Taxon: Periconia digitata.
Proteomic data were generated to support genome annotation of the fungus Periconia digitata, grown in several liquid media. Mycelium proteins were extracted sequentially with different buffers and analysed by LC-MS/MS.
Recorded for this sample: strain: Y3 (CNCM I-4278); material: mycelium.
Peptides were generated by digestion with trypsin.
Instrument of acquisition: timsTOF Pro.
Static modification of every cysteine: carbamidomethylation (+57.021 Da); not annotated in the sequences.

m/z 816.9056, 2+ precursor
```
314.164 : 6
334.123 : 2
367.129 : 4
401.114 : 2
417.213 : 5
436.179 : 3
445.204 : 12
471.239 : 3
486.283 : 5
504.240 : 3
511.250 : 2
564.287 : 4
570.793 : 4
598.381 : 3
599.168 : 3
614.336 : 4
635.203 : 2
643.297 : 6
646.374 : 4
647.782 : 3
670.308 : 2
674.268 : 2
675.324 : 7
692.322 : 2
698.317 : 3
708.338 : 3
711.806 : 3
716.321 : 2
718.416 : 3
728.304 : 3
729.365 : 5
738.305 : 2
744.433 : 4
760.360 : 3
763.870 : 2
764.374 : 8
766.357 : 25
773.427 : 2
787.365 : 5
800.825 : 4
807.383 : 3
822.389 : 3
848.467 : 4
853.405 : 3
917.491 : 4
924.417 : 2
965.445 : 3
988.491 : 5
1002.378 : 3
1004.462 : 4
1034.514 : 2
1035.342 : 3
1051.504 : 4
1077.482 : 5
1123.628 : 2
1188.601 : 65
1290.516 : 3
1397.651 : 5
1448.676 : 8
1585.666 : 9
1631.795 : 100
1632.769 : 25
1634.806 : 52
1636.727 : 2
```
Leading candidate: LAMEPSSAEAPSTTLK
Confidence: 90%
Precursor mass error: -6.7 ppm; Bond coverage: 6 of 15; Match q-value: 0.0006; Protein match: Uncharacterized protein (PDIGIT_LOCUS2267, A0A9W4U7S8); Position in protein: 1037-1052; Neutral mass: 1631.797 Da; Residues whose order the peaks leave open: M3-E4, P5-S7, E9-A10, P11-K16
Annotated peaks: 646.37 = y6; 917.49 = y9; 1188.60 = y12; 1448.68 = y14; 760.36 = y15²⁺; 445.20 = b4; 716.32 = b7; 787.37 = b8; 698.32 = b7-H2O; 417.21 = a4